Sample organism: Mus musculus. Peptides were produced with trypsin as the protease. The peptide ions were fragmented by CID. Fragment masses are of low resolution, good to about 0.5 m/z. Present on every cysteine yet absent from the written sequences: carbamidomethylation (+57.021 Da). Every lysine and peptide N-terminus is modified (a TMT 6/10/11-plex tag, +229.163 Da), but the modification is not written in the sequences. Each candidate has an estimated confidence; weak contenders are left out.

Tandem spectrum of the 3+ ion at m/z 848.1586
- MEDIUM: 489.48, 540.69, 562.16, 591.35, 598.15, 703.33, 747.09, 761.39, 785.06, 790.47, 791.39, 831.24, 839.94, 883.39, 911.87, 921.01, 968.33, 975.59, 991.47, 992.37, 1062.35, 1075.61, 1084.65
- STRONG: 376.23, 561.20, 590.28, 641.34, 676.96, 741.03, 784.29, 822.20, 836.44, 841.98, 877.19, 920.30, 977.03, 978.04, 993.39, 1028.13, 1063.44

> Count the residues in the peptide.
19 residues in total.

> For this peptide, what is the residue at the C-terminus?
K = lysine.

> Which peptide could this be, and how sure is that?
RPDEISQILAQSQGSITLK (prob. 0.99)

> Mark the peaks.
376.23 y_1+
489.48 y_2+
590.28 y_3+
703.33 y_4+
790.47 y_5+
975.59 y_7+
1062.35 y_8+
598.15 b_3+
641.34 b_9++
676.96 b_10++
741.03 b_11++
784.29 b_12++
877.19 b_14++
920.30 b_15++
977.03 b_16++
911.87 b_15-NH3++ or b_15-H2O++
841.98 p-H2O+++
591.35 y_3+ iso1

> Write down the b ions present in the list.
b3, b9, b10, b11, b12, b14, b15 and b16.